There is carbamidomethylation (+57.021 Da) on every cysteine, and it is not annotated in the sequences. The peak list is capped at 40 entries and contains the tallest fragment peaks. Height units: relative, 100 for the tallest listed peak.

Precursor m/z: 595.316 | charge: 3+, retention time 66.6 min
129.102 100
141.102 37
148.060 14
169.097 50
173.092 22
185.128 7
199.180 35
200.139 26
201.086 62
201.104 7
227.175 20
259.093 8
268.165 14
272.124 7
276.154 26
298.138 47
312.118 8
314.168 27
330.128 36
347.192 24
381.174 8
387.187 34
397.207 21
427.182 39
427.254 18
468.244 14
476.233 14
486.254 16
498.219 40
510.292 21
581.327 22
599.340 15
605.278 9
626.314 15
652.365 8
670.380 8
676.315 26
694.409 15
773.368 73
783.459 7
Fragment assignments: 148.060 (y1); 276.154 (y2); 347.192 (y3); 476.233 (y4); 605.278 (y5); 676.315 (y6); 773.368 (y7); 387.187 (y7++); 427.254 (b4); 783.459 (b8); 694.409 (b7-H2O); 268.165 (VPA internal); 272.124 (AAE internal); 298.138 (PAE internal); 312.118 (AEE-H2O internal); 314.168 (VAE[Methyl] internal); 330.128 (AEE internal); 397.207 (AEVP internal); 427.182 (PAEE internal); 498.219 (PAEEA internal); 626.314 (PAEEAK internal)
Best candidate: LVAE[Methyl]LTAAEVPAEEAKE
Match confidence: 35%
Other possibilities: nothing close
Neutral mass: 1782.926 Da

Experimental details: Species sampled: Hyphomicrobium sp. MC8b. Experimental condition: strain: MC8b; material: cells; medium: mineral minimal medium; time: exponential phase; genome: PRJEB40967. The digest was prepared with trypsin. The measurements were made on Q Exactive HF.